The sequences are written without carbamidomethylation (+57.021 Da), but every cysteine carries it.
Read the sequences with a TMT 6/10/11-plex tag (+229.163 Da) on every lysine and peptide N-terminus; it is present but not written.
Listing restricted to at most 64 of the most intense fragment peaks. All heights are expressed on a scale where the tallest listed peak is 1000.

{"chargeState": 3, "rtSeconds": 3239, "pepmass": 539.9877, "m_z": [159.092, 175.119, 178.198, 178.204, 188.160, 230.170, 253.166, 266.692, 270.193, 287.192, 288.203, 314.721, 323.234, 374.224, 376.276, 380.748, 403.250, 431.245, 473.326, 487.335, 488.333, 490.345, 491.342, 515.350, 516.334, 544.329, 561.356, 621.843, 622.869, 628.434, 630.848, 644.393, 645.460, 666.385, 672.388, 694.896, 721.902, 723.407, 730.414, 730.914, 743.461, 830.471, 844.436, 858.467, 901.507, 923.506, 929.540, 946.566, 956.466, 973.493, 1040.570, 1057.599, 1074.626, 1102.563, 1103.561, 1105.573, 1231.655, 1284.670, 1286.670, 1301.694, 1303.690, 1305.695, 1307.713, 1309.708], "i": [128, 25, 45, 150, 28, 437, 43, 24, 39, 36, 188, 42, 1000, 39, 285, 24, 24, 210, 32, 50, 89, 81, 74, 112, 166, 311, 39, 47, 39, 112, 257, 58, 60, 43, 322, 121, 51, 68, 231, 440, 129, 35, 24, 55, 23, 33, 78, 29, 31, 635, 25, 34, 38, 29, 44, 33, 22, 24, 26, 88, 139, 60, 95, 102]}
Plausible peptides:
1) GSGIQWDLRK (0.99)
Modifications: only the fixed ones
Monoisotopic mass: 1616.9404 Da
Precursor error: +0.5 ppm
Matched intensity: 62%
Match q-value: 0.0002
Source protein: NADH dehydrogenase [ubiquinone] iron-sulfur protein 2, mitochondrial (Ndufs2, Q91WD5)
Observed mass: 1616.941 Da
Order not shown by the fragments: none
Assigned peaks: {"y1": 376.276, "y2²⁺": 266.692, "y3": 645.460, "y3²⁺": 323.234, "y4²⁺": 380.748, "y5": 946.566, "y6": 1074.626, "y8²⁺": 622.869, "y9²⁺": 666.385, "b1": 287.192, "b2": 374.224, "b3": 431.245, "b4": 544.329, "b5": 672.388, "b6": 858.467, "b7": 973.493, "b9²⁺": 621.843, "y2-NH3": 515.350, "y3-NH3": 628.434, "y3-NH3²⁺": 314.721, "y4-NH3": 743.461, "y5-NH3": 929.540, "y6-NH3": 1057.599, "b7-NH3": 956.466, "a3": 403.250, "a4": 516.334, "a5": 644.393, "a6": 830.471, "int. LR": 270.193, "immonium W": 159.092, "whole tag": 230.170}

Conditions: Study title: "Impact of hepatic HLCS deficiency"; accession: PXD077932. The sample comes from Mus musculus. Conditions of this sample: run type: fraction series; material: liver; genotype: Hlcs floxed; time: 24 h fasted; tmt mix: eGFP-injected control and iCre-injected Hlcs liver knockout; fraction: 10. The peptides come from proteins digested with trypsin. Run on Orbitrap Fusion Lumos, fragmented with HCD.